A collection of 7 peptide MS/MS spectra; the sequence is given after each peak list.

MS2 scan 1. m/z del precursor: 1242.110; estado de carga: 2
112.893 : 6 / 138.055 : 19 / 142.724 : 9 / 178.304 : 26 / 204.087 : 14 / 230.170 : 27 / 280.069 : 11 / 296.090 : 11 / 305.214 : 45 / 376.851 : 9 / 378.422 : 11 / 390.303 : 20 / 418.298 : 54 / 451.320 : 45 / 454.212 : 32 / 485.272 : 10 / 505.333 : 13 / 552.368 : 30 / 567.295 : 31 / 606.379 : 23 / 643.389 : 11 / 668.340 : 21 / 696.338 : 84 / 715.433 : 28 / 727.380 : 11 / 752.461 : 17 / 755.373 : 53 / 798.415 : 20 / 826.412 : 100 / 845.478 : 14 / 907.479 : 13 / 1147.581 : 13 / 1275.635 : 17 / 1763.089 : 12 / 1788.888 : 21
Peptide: [+304.2071]-C[+45.9877]LEPLSSEQGNMEYTK[+304.2071]
Assignment confidence: 0.90
Not ruled out: none
Taxon: Mus musculus
Fragment matches: 305.214 [intact tag]; 451.320 [y1]; 454.212 [b1]; 552.368 [y2]; 567.295 [b2]; 668.340 [a3]; 696.338 [b3]; 715.433 [y3]

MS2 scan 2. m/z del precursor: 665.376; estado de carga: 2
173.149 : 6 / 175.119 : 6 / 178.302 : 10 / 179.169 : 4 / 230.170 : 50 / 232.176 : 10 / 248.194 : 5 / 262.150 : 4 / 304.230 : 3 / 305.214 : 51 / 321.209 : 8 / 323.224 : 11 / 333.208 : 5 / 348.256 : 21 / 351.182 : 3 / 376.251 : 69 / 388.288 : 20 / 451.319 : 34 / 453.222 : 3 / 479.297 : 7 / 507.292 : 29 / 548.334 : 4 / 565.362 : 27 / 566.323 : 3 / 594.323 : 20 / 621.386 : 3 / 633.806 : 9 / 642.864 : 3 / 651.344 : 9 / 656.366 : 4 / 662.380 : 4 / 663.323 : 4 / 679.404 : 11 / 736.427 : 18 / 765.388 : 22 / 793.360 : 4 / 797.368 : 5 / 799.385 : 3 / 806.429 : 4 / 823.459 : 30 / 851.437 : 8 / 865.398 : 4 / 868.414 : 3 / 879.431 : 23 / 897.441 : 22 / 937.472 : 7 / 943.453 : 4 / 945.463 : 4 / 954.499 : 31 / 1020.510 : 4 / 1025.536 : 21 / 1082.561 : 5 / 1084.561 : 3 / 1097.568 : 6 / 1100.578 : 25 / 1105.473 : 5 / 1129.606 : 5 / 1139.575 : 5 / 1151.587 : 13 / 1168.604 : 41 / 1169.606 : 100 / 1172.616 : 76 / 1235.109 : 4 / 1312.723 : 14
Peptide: [TMTpro]-AMSGNNK[TMTpro]
Assignment confidence: 0.99
Not ruled out: none
Molecular formula: C43[13C]14H98N12[15N]4O17S
Taxon: Mus musculus
Residues the ladder does not order: none
Fragment matches: 305.214 [intact tag]; 348.256 [a1]; 376.251 [b1]; 451.319 [y1]; 479.297 [a2]; 507.292 [b2]; 548.334 [y2-NH3]; 565.362 [y2]; 566.323 [a3]; 594.323 [b3]; 651.344 [b4]; 656.366 [prec-H2O^2]; 662.380 [y3-NH3]; 679.404 [y3]; 736.427 [y4]; 765.388 [b5]; 806.429 [y5-NH3]; 823.459 [y5]; 851.437 [a6]; 879.431 [b6]; 937.472 [y6-NH3]; 954.499 [y6]

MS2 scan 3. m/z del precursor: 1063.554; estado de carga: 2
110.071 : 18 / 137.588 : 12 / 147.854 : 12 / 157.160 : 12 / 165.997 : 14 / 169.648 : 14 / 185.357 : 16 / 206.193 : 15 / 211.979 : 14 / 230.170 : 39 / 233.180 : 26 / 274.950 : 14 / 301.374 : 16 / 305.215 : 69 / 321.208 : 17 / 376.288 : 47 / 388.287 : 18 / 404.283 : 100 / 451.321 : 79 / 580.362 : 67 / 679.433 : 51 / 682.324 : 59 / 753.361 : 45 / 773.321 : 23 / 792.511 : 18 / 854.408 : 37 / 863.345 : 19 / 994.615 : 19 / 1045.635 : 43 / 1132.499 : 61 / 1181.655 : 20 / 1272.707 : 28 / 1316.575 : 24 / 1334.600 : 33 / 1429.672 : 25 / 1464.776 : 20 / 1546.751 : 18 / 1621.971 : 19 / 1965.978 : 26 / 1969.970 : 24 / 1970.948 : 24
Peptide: [+304.2071]-VC[+45.9877]EATYDTTLVEK[+304.2071]
Assignment confidence: 0.90
Not ruled out: none
Taxon: Mus musculus
Fragment matches: 305.215 [intact tag]; 376.288 [a1]; 404.283 [b1]; 451.321 [y1]; 580.362 [y2]; 679.433 [y3]; 682.324 [b3]; 753.361 [b4]; 792.511 [y4]; 854.408 [b5]; 994.615 [y6]; 1132.499 [b7]; 1272.707 [y8]; 1316.575 [b9-H2O]; 1334.600 [b9]; 1429.672 [b10-H2O]; 1546.751 [b11]

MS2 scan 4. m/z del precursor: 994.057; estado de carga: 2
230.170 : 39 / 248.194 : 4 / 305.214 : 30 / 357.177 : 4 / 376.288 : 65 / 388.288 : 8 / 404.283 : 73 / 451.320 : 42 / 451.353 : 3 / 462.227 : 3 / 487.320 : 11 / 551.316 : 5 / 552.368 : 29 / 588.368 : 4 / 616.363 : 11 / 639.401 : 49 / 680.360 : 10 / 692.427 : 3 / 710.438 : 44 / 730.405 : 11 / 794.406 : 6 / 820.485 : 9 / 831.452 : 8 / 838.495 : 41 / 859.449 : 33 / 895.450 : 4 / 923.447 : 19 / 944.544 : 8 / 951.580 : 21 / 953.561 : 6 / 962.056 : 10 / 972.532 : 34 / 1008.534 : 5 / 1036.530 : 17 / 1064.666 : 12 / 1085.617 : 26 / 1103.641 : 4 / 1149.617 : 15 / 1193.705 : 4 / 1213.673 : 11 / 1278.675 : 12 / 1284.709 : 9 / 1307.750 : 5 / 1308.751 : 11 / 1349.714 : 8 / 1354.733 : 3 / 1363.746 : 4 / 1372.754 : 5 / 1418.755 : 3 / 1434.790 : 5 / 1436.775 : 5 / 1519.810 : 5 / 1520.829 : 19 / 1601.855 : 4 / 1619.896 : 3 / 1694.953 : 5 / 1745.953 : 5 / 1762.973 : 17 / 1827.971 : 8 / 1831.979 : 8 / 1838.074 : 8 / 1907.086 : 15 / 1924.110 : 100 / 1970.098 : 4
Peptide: [TMTpro]-VM[Oxidation]ENELIQASTK[TMTpro]
Assignment confidence: 0.99
Not ruled out: none
Molecular formula: C73[13C]14H149N17[15N]4O28S
Taxon: Mus musculus
Residues the ladder does not order: none
Fragment matches: 305.214 [intact tag]; 357.177 [int. NEL]; 376.288 [a1]; 404.283 [b1]; 451.320 [y1]; 487.320 [b2-CH4SO]; 551.316 [b2]; 552.368 [y2]; 616.363 [b3-CH4SO]; 639.401 [y3]; 680.360 [b3]; 692.427 [y4-H2O]; 710.438 [y4]; 730.405 [b4-CH4SO]; 794.406 [b4]; 820.485 [y5-H2O]; 838.495 [y5]; 859.449 [b5-CH4SO]; 895.450 [a5]; 923.447 [b5]; 951.580 [y6]; 962.056 [prec-CH4SO^2]; 972.532 [b6-CH4SO]; 1008.534 [a6]; 1036.530 [b6]; 1064.666 [y7]; 1085.617 [b7-CH4SO]; 1149.617 [b7]; 1193.705 [y8]; 1213.673 [b8-CH4SO]; 1284.709 [b9-CH4SO]; 1307.750 [y9]

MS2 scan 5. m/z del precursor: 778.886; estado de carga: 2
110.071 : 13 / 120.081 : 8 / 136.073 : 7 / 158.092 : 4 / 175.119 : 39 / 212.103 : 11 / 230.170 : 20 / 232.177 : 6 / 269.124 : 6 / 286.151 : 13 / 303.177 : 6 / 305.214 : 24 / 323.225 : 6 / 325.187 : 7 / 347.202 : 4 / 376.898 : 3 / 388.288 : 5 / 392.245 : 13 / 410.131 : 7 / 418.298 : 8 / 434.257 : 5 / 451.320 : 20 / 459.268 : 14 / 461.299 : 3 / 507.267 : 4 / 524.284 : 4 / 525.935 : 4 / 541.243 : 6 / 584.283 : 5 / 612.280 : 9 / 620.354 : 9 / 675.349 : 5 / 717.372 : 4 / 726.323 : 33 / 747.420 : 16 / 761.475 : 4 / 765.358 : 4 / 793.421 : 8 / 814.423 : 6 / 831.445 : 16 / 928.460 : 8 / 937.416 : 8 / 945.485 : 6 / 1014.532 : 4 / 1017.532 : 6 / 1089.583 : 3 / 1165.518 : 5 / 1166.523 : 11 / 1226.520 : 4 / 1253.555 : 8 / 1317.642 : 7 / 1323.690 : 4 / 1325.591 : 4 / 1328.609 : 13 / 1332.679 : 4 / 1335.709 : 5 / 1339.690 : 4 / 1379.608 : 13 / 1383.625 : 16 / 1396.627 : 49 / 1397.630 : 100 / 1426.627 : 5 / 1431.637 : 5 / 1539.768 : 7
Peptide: [+304.2071]-SC[+45.9877]ANPNLGFQR
Assignment confidence: 0.90
Not ruled out: none
Taxon: Mus musculus
Fragment matches: 120.081 [imm F]; 158.092 [y1-NH3]; 175.119 [y1]; 286.151 [y2-NH3]; 303.177 [y2]; 305.214 [intact tag]; 325.187 [int. PNL]; 392.245 [b1]; 507.267 [y4]; 541.243 [b2]; 584.283 [a3]; 612.280 [b3]; 620.354 [y5]; 717.372 [y6-NH3]; 726.323 [b4]; 814.423 [y7-NH3]; 831.445 [y7]; 928.460 [y8-NH3]; 937.416 [b6]; 945.485 [y8]; 1165.518 [y10]

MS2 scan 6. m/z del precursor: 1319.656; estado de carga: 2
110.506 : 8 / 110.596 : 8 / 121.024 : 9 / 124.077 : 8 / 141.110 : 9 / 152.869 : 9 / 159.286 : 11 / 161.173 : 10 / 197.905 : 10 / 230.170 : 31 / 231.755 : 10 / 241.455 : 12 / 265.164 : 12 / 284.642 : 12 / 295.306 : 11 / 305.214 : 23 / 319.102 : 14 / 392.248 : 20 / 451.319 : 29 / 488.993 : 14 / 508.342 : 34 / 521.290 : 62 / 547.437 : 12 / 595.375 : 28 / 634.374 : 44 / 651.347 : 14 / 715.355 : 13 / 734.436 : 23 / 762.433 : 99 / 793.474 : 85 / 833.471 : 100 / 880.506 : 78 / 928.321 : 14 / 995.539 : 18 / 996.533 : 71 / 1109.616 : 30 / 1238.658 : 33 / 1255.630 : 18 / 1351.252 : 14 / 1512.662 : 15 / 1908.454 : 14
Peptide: [+304.2071]-SELQAYIEQC[+45.9877]QDSPTSGK[+304.2071]
Assignment confidence: 0.90
Not ruled out: none
Taxon: Mus musculus
Fragment matches: 305.214 [intact tag]; 392.248 [b1]; 451.319 [y1]; 508.342 [y2]; 521.290 [b2]; 595.375 [y3]; 634.374 [b3]; 734.436 [a4]; 762.433 [b4]; 793.474 [y5]; 833.471 [b5]; 880.506 [y6]; 995.539 [y7]; 996.533 [b6]; 1109.616 [b7]; 1238.658 [b8]; 1512.662 [y11-NH3]

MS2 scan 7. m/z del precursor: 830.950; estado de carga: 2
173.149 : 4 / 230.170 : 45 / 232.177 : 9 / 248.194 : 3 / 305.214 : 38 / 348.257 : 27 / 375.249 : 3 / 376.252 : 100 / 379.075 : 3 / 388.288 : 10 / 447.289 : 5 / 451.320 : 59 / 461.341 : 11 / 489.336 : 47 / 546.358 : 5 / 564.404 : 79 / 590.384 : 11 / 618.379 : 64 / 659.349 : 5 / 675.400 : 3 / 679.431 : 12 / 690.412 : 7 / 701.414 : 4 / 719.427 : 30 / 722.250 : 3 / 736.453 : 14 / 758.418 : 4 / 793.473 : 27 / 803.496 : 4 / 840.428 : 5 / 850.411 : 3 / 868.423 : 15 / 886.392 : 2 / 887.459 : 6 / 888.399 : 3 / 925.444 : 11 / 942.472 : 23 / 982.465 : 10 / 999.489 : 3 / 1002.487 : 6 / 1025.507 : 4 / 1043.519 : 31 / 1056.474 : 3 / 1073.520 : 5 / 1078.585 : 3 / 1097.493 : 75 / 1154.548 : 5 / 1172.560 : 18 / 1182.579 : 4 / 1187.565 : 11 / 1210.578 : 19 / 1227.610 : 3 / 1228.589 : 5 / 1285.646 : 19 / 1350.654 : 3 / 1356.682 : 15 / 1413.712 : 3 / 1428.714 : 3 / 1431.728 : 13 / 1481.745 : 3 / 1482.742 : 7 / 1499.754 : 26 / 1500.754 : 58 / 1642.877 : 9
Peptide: [+304.2071]-ALETC[+45.9877]GGDLK[+304.2071]
Assignment confidence: 0.90
Not ruled out: none
Taxon: Mus musculus
Fragment matches: 305.214 [intact tag]; 348.257 [a1]; 376.252 [b1]; 379.075 [int. C[+45.9877]GGD]; 451.320 [y1]; 461.341 [a2]; 489.336 [b2]; 564.404 [y2]; 590.384 [a3]; 618.379 [b3]; 679.431 [y3]; 701.414 [b4-H2O]; 719.427 [b4]; 736.453 [y4]; 793.473 [y5]; 840.428 [a5]; 850.411 [b5-H2O]; 868.423 [b5]; 925.444 [b6]; 942.472 [y6]; 982.465 [b7]; 1025.507 [y7-H2O]; 1043.519 [y7]; 1097.493 [b8]; 1154.548 [y8-H2O]; 1172.560 [y8]; 1182.579 [a9]; 1210.578 [b9]; 1285.646 [y9]

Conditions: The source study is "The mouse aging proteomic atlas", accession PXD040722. Sample organism: Mus musculus. The proteins were cleaved with trypsin. Which instrument? Orbitrap Fusion Lumos.